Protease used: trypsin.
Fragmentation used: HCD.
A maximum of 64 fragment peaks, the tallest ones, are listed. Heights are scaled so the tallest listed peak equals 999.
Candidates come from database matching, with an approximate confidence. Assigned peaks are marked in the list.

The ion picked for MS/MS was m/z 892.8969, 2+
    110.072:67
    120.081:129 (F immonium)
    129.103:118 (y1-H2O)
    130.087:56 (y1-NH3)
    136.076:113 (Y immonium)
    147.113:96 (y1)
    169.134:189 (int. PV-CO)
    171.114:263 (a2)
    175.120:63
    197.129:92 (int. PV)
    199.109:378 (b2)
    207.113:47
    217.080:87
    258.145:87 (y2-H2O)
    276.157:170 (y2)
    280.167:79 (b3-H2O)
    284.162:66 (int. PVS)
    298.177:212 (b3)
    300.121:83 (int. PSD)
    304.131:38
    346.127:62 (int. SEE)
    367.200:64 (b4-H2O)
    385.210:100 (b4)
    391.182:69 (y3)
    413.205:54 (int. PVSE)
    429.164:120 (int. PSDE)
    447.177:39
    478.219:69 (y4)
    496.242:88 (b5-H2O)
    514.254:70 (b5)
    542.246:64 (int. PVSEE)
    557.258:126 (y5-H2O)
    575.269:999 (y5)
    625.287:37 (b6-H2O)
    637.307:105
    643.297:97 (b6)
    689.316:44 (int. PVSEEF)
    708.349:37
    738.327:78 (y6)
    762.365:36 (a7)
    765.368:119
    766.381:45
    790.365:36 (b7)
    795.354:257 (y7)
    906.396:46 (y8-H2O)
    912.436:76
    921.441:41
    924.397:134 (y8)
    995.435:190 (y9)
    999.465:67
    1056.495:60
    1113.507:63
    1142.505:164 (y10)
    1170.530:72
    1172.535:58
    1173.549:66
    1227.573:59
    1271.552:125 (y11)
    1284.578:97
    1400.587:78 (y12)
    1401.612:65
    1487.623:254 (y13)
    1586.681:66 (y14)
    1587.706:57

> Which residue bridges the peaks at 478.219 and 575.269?
With a residue mass of 97.053, proline (P) matches the gap of 97.050.

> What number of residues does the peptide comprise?
Its length is 16 residues.

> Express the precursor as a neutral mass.
By the relation M = (m/z − 1.00728) × 2, M is 1783.779 Da.

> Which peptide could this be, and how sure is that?
TPVSEEFAEGYPSDEK - firm

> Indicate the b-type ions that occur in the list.
b2, b3, b4, b5, b6 and b7.

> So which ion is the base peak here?
What appears at m/z 575.269 is y5, namely the last 5 residues (PSDEK), charge 1+.

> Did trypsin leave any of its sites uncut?
None present.

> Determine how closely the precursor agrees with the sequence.
Theory gives m/z 892.8967; the error is then +0.2 ppm.